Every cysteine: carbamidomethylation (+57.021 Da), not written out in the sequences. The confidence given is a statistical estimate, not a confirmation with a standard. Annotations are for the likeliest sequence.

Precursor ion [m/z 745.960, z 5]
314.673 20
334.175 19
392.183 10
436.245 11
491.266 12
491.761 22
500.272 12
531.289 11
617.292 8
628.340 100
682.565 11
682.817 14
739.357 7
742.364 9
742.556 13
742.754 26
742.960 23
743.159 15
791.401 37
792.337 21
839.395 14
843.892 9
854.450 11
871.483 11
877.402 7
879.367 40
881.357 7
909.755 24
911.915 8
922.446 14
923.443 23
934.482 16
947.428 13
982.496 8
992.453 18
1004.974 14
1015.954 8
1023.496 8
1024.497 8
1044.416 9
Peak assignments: 792.34 (y6), 879.37 (y7), 992.45 (y8), 911.92 (y15++), 947.43 (y16++), 1015.95 (y17++), 877.40 (y24+++), 909.76 (y25+++), 871.48 (b7), 436.25 (b7++), 500.27 (b8++), 742.36 (b14++), 854.45 (b7-NH3), 491.27 (b8-H2O++), 491.76 (b8-NH3++), 742.56 (prec-NH3^5), 742.75 (prec-NH3^5 13C), 742.96 (prec-NH3^5 13C2), 743.16 (prec-NH3^5 13C3)
Ranking:
- QLIHIEHQPN[+0.9840]GGASVIHAYSNELSHLSPMEMER (85%)
Calculated monoisotopic mass: 3724.7726 Da | Precursor neutral mass: 3724.764 Da | Stretches of unproven order: Q1-H7, N10-S14, V15-I16, Y19-H25, P28-R33

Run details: The sample was prepared from Homo sapiens. Conditions of this sample: strain: K562; treatment: none (nuclear proteome); extract: nuclear extract, FASP digest; method: label-free, SAX fractionation; fraction: SAX pH 3. Proteins were subjected to digestion with trypsin. The data were collected using HCD fragmentation.